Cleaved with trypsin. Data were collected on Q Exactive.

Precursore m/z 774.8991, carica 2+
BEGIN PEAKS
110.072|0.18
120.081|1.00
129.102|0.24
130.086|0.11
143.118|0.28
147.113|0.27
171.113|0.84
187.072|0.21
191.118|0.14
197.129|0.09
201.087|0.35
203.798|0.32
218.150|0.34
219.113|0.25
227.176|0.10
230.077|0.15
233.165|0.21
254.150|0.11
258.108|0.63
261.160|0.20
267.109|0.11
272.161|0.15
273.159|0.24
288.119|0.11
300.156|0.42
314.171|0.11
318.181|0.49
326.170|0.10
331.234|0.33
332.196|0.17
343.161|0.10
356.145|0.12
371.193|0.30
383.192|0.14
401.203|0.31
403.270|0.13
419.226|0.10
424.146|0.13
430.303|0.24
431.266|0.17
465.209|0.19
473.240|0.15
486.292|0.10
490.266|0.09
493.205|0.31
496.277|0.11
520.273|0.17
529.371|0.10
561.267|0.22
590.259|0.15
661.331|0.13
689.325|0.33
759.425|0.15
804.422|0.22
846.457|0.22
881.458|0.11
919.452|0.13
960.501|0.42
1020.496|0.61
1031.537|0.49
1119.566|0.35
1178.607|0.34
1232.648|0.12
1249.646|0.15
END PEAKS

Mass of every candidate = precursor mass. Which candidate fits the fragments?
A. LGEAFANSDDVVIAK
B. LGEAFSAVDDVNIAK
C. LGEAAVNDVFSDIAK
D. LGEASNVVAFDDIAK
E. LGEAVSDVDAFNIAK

A, LGEAFANSDDVVIAK.

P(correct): 0.99
Peak identities: [(120.081, "Imm-F"), (129.102, "y1-H2O"), (130.086, "y1-NH3"), (143.118, "a2"), (147.113, "y1"), (171.113, "b2"), (187.072, "int(GE)"), (191.118, "int(AF-CO)"), (201.087, "int(EA)"), (218.150, "y2"), (219.113, "int(AF)"), (258.108, "int(GEA)"), (272.161, "a3"), (300.156, "b3"), (314.171, "int(DVV)"), (331.234, "y3"), (371.193, "b4"), (430.303, "y4"), (529.371, "y5"), (759.425, "y7"), (846.457, "y8"), (960.501, "y9"), (1031.537, "y10"), (1178.607, "y11"), (1249.646, "y12")]